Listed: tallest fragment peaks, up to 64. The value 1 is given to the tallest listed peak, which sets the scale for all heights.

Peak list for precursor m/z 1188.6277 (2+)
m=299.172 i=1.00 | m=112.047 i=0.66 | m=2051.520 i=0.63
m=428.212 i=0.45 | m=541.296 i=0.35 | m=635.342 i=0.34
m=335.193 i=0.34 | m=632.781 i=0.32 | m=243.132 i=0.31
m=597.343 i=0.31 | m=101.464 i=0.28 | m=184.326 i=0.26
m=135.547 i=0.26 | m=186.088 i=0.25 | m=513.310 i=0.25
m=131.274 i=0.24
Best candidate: IEQGIINALNQLSAFENSVSTK (60%)
Observed mass: 2375.241 Da
Peak labels:
335.19  y3
635.34  y6
243.13  b2
428.21  b4
541.30  b5
299.17  internal QGI

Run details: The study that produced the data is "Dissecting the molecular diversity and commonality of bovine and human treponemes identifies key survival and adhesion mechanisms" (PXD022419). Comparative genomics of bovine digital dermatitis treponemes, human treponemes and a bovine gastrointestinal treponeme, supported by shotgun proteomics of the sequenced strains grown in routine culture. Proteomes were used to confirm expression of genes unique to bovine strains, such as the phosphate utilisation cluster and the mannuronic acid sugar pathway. Sample conditions: organism: Treponema pedis; material: cell pellet. For digestion, trypsin was used. The mass spectrometer used for acquisition was Q Exactive.